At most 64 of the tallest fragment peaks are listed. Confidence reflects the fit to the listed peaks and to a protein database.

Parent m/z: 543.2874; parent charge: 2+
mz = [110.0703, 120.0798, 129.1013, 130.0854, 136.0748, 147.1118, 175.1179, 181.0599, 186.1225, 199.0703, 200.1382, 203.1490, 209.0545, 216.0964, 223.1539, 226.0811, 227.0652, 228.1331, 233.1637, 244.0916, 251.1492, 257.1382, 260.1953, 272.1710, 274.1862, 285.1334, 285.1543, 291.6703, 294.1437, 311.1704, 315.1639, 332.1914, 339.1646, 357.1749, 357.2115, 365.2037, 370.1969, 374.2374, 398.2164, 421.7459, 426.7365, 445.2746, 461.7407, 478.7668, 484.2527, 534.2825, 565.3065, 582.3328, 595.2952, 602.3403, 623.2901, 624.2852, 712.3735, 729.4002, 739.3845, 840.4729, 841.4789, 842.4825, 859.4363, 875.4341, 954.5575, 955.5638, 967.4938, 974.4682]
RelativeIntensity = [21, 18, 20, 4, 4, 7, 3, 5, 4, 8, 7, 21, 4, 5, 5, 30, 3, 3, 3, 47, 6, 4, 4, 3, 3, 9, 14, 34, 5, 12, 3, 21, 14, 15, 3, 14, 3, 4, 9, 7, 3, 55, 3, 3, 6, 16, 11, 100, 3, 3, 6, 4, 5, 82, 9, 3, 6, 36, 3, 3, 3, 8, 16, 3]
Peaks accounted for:
203.1490,y1
332.1914,y2
445.2746,y3
582.3328,y4
291.6703,y4²⁺
729.4002,y5
365.2037,y5²⁺
842.4825,y6
421.7459,y6²⁺
478.7668,y7²⁺
244.0916,b2
357.1749,b3
186.1225,y1-NH3
315.1639,y2-NH3
565.3065,y4-NH3
712.3735,y5-NH3
226.0811,b2-H2O
227.0652,b2-NH3
339.1646,b3-H2O
623.2901,b5-H2O
216.0964,a2
534.2825,parent-H2O²⁺
200.1382,int. NL-CO
223.1539,int. HI-CO
228.1331,int. NL
251.1492,int. HI
257.1382,int. FH-CO
285.1334,int. FH
398.2164,int. LFH
110.0703,H immonium
120.0798,F immonium
Suggested sequence: ENLFHIER(+28.03)
Est. probability: 0.90
Alternative assignments: -
Mods: dimethylation on R8; Theoretical neutral mass: 1084.5665 Da; Precursor error: -5.8 ppm; Explained intensity: 77%; Protein: arginine deiminase (Fjoh_0366, A5FN10); Protein positions: 234-241; Organism: Flavobacterium johnsoniae; Residues the ladder does not order: none

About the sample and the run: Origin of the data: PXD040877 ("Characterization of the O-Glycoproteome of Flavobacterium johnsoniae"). The sample was taken from Flavobacterium johnsoniae UW101. Experimental condition: strain: UW101; material: soluble fraction; extract: SDS-PAGE gel bands, trypsin digest. Proteins were proteolysed with trypsin. The experiment used Orbitrap Fusion Lumos as its mass spectrometer.